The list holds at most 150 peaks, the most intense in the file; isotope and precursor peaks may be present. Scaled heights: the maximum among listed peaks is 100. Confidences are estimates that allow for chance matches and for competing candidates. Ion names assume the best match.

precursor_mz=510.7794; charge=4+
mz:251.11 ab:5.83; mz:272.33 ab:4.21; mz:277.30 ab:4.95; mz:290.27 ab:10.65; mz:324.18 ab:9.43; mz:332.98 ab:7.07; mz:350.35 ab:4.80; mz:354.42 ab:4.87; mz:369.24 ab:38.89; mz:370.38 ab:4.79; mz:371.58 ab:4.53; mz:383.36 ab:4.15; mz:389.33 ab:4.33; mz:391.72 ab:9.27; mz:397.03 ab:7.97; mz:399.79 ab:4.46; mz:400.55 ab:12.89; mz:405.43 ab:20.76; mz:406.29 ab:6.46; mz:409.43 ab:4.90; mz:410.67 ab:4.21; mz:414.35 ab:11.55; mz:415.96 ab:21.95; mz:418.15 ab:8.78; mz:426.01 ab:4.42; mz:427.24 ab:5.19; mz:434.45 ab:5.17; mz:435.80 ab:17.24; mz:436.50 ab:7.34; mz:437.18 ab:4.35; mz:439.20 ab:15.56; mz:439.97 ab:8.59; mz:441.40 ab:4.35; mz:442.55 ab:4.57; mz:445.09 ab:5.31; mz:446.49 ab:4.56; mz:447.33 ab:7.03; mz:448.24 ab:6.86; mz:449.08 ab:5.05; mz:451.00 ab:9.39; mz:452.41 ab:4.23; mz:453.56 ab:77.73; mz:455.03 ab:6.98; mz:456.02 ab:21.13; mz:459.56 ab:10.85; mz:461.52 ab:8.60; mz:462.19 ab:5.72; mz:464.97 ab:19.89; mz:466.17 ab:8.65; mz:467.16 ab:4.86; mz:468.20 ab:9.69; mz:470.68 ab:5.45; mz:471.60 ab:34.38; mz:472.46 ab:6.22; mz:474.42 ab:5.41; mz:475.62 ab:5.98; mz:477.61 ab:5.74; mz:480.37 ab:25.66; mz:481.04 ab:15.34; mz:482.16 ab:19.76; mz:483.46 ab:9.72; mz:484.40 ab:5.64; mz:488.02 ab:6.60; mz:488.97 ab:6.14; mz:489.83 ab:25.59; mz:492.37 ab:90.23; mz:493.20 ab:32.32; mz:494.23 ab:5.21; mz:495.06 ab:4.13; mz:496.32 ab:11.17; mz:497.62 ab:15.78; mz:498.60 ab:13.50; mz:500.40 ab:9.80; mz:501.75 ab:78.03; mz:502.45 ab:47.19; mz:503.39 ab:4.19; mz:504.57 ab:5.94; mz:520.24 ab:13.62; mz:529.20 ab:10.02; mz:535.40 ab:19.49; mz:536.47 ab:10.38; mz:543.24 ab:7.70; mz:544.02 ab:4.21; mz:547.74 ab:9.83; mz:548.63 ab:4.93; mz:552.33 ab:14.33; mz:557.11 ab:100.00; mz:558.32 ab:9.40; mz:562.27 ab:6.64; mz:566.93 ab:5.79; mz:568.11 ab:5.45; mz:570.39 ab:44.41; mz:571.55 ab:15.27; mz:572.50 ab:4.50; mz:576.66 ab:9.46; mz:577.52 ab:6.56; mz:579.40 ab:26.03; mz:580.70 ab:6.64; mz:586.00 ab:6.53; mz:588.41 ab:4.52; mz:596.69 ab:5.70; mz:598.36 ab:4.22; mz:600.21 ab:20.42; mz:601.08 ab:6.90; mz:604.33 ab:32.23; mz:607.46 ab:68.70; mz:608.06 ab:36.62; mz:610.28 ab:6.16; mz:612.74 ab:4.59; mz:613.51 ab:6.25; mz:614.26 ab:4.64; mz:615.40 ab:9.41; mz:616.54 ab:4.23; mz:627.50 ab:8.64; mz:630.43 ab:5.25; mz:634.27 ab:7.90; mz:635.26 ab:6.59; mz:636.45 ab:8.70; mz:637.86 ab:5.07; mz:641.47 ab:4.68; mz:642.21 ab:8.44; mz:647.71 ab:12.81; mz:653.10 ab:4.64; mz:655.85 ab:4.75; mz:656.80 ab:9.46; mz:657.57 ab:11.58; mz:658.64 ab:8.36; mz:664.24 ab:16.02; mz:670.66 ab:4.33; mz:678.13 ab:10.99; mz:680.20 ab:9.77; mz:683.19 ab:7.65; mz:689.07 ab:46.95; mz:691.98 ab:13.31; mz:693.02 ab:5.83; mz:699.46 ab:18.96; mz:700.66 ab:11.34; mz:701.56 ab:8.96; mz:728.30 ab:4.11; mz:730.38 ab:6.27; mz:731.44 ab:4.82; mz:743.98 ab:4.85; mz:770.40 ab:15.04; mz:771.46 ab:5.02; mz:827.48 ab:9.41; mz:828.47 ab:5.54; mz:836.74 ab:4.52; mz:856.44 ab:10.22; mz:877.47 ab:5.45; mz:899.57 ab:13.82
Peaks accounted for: y9++ 557.11; y8++ 492.37; y10++ 607.46; y12+++ 502.45; y11++ 689.07; y3 369.24; y5 579.40; b8++ 464.97; b6 664.24; b7++ 414.35; b9++ 529.20; y3 M+1 370.38
Likeliest peptide: VLHGEQYTELYKPLPPR [0.99]
Calculated mass: 2039.0840 Da; Precursor error: +2.2 ppm; Matched intensity: 25%; Bonds covered: 7 of 16; Residues the ladder does not order: V1-E5, L10-K12, P13-L14, P15-R17

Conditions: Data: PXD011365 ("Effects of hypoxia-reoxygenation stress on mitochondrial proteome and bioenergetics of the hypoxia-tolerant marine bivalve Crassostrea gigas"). The sample was sourced from Magallana gigas. Sample details: material: gill mitochondria. The protein sample was treated with trypsin for digestion. The technique used to fragment the peptides was CID. Fragment m/z values are accurate only to about 0.5.